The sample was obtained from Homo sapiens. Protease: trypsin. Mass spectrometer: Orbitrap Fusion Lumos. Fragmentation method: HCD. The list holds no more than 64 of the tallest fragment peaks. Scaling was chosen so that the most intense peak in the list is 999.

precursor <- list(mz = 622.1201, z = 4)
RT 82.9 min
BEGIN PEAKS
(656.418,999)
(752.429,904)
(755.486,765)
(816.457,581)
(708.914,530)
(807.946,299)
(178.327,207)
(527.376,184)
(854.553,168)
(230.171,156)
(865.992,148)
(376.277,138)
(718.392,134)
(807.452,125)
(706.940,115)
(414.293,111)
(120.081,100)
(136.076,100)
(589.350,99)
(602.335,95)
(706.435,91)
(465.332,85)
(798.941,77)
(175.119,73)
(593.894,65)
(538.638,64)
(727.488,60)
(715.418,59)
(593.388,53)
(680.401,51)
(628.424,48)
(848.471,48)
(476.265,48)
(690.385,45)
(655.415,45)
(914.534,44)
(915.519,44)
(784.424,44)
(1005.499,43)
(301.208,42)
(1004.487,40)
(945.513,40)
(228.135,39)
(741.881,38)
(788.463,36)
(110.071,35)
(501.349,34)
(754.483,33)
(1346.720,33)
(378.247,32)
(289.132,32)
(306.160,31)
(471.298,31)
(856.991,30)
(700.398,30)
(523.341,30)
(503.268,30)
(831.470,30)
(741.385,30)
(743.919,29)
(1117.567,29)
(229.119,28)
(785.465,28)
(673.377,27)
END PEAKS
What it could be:
1) (+229.16)-ALLEVVQSGGK(+229.16)NIELAVMR (prob. 0.99)
Modifications: a TMT 6/10/11-plex tag on the N-terminus and a TMT 6/10/11-plex tag on K11
Formula: C104[13C]8H195N27[15N]2O31S
Monoisotopic mass: 2484.4504 Da
Mass error: +0.4 ppm
Share of listed intensity explained: 75%
Cleavages seen: 16 of 18
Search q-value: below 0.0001
Organism: Homo sapiens
Observed mass: 2484.451 Da
Fragment ions:
175.119  y1
228.135  internal VQ
229.119  internal EV
230.171  whole tag
289.132  y2-NH3
301.208  b1
306.160  y2
414.293  b2
476.265  y4
527.376  b3
589.350  y5
628.424  a4
656.418  b4
680.401  y10++
700.398  y11-NH3++
708.914  y11++
718.392  y6
727.488  a5
743.919  y12-NH3++
752.429  y12++
755.486  b5
807.452  y13-H2O++
807.946  y13-NH3++
816.457  y13++
831.470  y7
854.553  b6
856.991  y14-H2O++
865.992  y14++
915.519  y15++
945.513  y8